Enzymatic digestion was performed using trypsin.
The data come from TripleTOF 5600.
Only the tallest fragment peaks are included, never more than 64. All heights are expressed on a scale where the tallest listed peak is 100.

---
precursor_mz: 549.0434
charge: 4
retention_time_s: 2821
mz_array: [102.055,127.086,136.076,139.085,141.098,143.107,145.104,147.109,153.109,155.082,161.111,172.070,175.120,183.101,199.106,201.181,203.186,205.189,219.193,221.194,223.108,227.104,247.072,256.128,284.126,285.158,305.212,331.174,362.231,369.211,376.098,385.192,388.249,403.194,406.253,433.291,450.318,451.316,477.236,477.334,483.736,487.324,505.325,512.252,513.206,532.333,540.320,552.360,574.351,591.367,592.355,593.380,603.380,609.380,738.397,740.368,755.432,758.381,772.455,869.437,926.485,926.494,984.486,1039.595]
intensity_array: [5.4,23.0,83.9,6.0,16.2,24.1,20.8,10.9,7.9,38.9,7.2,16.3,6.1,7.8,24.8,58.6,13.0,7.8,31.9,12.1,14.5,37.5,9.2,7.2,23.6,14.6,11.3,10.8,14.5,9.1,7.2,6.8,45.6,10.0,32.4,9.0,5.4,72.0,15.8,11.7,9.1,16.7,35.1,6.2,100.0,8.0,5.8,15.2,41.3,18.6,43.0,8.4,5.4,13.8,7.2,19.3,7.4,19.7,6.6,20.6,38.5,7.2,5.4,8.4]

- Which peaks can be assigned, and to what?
  y1 (451.32), y2 (552.36), y3 (609.38), y4 (758.38), y6 (984.49), b1 (406.25), b2 (505.33), b3 (592.36), b4 (755.43), b6 (926.49), y3-H2O (591.37), y4-H2O (740.37), y6-H2O++ (483.74), y7-H2O++ (512.25), b2-H2O (487.32), b3-H2O (574.35), a2 (477.33), internal PEC[+45.9877] (376.10), imm E (102.06), imm Y (136.08), whole tag (305.21)

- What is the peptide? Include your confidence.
  [+304.2054]-TVSYNGILGPEC[+45.9877]GTK[+304.2054]
ID confidence: high, 99%

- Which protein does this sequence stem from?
  Protein-glutamine gamma-glutamyltransferase 2 (TGM2, P21980), residues 513 to 527.

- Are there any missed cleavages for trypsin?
  Count: 0.

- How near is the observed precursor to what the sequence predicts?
  Calculated m/z: 549.0430; error: +0.6 ppm.